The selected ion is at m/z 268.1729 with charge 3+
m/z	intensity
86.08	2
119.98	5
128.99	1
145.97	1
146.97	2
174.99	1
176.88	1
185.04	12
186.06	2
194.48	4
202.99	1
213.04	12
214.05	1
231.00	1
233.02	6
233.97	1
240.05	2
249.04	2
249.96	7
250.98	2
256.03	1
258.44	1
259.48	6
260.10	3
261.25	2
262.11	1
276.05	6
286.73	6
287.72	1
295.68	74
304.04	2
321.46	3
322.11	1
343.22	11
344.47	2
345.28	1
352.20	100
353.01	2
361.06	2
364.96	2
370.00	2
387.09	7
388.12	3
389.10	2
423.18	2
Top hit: VLSDKLK
How sure: 0.95
Other candidates: none
Theoretical neutral mass: 801.4960 Da
Observed mass: 801.497 Da
Peak annotations:
a2+	185.04
b2+	213.04
y2+	260.10
y5++	295.68
y6-H2O++	343.22
y6++	352.20

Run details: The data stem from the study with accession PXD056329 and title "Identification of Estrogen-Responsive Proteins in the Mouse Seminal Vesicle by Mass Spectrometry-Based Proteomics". Species sampled: Mus musculus. The study seeks protein biomarkers of estrogenicity in male mice by comparing seminal vesicles of orchidectomized mice treated with 17β-estradiol versus corn oil vehicle for five days. Individual seminal vesicles were analysed by label-free shotgun proteomics with two technical repeats per sample. Experimental condition: strain: CD-1; material: seminal vesicle; health: orchidectomized; treatment: vehicle (corn oil); time: 5 days daily injection, 24 h after last dose. Cleaved with trypsin. Which instrument? LTQ Orbitrap Velos. MS2 resolution: low (0.5 m/z tolerance).